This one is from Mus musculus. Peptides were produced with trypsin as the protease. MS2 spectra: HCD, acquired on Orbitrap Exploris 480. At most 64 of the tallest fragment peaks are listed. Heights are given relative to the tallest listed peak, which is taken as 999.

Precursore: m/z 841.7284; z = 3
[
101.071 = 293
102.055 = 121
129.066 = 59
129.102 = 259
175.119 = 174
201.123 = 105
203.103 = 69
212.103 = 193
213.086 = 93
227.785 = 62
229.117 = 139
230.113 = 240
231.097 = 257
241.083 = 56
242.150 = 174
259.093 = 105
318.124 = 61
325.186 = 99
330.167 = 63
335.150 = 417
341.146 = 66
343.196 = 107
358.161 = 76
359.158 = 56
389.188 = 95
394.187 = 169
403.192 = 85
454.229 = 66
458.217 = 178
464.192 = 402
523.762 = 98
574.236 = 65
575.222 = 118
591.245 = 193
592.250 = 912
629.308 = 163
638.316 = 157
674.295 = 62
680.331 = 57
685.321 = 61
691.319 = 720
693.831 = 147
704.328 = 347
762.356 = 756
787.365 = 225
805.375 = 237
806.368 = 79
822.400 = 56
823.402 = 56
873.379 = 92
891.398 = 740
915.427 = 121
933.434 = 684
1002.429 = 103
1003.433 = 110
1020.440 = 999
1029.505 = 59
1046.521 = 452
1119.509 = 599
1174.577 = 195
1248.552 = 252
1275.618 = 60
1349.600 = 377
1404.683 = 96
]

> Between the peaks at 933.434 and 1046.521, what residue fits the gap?
gap=113.087; residue=leucine or isoleucine (L/I); residue mass=113.084

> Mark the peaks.
1020.440 (y(8)), 592.250 (y(4)), 762.356 (y(6)), 891.398 (y(7)), 691.319 (y(5)), 933.434 (b(8)), 1119.509 (y(9)), 1046.521 (b(9)), 335.150 (y(2)), 464.192 (y(3)), 1349.600 (y(11)), 704.328 (b(6)), 101.071 (imm Q), 231.097 (int. TE), 1248.552 (y(10)), 230.113 (int. TQ), 805.375 (b(7)), 787.365 (b(7)-H2O), 1174.577 (b(10)), 212.103 (int. TQ-H2O), 591.245 (b(5)), 458.217 (b(8)-H2O²⁺), 175.119 (y(1)), 242.150 (int. QL), 394.187 (b(7)-H2O²⁺), 629.308 (b(11)-H2O²⁺), 638.316 (b(11)²⁺), 693.831 (b(12)-H2O²⁺), 229.117 (int. DL), 102.055 (imm E), 915.427 (b(8)-H2O), 575.222 (y(4)-NH3), 1003.433 (y(8)-H2O M+1), 343.196 (int. LTQ), 259.093 (int. EE), 201.123 (int. DL-CO), 1002.429 (y(8)-H2O), 325.186 (int. LTQ-H2O), 523.762 (b(9)²⁺), 389.188 (b(3)), 213.086 (int. TE-H2O), 403.192 (b(7)²⁺), 358.161 (int. EVE), 203.103 (int. TE-CO), 341.146 (int. QTE-H2O), 574.236 (y(4)-H2O), 330.167 (int. DLT), 674.295 (y(5)-NH3), 318.124 (y(2)-NH3), 1275.618 (b(11)), 359.158 (int. QTE), 241.083 (int. EE-H2O)

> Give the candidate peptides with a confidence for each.
KMESDLTQLQTEVEEAVQEC(cam)R
How sure: firm, 99%
Other possibilities: none found

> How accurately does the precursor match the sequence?
Error +0.2 ppm vs. calculated m/z 841.7282.